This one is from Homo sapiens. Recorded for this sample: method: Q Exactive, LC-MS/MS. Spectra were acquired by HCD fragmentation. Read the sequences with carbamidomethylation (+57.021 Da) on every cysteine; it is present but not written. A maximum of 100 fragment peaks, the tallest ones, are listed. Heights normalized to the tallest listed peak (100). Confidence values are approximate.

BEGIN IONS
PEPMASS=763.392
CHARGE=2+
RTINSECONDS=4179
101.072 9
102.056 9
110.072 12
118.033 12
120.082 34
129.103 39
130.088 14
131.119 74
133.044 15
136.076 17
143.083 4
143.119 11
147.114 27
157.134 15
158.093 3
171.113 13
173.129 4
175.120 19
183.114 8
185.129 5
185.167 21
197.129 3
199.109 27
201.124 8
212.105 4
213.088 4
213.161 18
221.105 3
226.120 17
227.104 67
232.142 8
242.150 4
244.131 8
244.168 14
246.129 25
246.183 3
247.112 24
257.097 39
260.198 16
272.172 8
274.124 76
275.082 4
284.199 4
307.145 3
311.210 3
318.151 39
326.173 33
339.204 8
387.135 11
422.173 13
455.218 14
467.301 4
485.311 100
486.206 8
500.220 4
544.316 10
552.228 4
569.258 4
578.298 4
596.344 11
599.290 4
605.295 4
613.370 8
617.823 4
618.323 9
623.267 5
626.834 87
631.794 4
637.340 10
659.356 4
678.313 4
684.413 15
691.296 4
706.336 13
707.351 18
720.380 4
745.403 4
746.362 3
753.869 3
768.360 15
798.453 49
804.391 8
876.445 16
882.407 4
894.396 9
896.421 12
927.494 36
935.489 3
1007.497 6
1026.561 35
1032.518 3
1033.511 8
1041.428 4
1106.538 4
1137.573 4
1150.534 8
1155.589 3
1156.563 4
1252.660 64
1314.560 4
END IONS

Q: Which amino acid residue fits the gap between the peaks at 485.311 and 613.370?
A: The distance between the peaks is 128.059, which fits the residue mass of glutamine (Q), 128.059.

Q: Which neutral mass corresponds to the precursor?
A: Multiplying (m/z − 1.00728) by 2 gives a neutral mass of 1524.769 Da.

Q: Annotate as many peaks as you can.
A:
* 147.114 = y1
* 260.198 = y2
* 485.311 = y5
* 613.370 = y6
* 684.413 = y7
* 798.453 = y8
* 927.494 = y9
* 1026.561 = y10
* 1252.660 = y12
* 626.834 = y12(2+)
* 274.124 = b2
* 500.220 = b4
* 599.290 = b5
* 129.103 = y1-H2O
* 130.088 = y1-NH3
* 596.344 = y6-NH3
* 617.823 = y12-H2O(2+)
* 618.323 = y12-NH3(2+)
* 246.129 = a2
* 226.120 = int. PGA
* 242.150 = int. GAL
* 326.173 = int. PEV
* 339.204 = int. PGAL
* 387.135 = int. CPE
* 455.218 = int. PEVE
* 486.206 = int. CPEV
* 569.258 = int. PEVEN
* 101.072 = Q immonium
* 102.056 = E immonium
* 133.044 = C(cam) immonium

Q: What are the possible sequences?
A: ICPEVENAQPGALK (99%)